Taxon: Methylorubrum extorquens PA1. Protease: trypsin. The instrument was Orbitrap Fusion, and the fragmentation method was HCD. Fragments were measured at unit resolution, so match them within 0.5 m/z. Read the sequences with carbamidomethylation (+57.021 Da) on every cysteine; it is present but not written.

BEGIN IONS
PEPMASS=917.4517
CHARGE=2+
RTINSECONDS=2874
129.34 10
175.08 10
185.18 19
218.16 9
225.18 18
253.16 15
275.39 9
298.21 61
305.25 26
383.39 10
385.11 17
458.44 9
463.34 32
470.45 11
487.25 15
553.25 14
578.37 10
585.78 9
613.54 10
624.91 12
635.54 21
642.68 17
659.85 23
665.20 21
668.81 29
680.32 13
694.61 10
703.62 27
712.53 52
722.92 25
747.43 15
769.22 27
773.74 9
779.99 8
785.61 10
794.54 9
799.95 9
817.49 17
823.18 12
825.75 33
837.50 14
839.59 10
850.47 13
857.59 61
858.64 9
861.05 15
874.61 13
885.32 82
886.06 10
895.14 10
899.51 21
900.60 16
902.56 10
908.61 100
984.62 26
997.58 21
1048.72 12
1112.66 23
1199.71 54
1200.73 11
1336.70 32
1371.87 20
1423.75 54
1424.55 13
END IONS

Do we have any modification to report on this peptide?
No.

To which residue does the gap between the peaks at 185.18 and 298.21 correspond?
The interval measures 113.03 and matches leucine or isoleucine (L/I), residue mass 113.08.

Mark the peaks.
185.18 [b2], 218.16 [y2], 298.21 [b3], 305.25 [y3], 383.39 [a4], 463.34 [y5], 470.45 [a5], 578.37 [y6], 635.54 [b6], 668.81 [y13++], 694.61 [a7], 712.53 [y14++], 769.22 [y15++], 825.75 [y16++], 837.50 [b8], 850.47 [y9], 861.05 [y17++], 908.61 [precursor-H2O++], 984.62 [b9], 997.58 [y10], 1112.66 [y11], 1199.71 [y12], 1200.73 [y12 M+1], 1336.70 [y13], 1371.87 [b13], 1423.75 [y14], 1424.55 [y14 M+1]

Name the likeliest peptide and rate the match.
IALLSHSDFGQSDSASAK [firm, 99%]

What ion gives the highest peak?
At m/z 908.61 the ion is precursor-H2O++, which denotes the whole peptide after loss of water.

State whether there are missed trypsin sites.
None present.

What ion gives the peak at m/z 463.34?
The ion observed at m/z 463.34 is y5. It represents the last 5 residues (SASAK), charge 1+.

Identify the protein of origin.
NAD-dependent malic enzyme (dme, A0A1S1P810), residues 632 to 649; it is shared, with other genes numbering 1.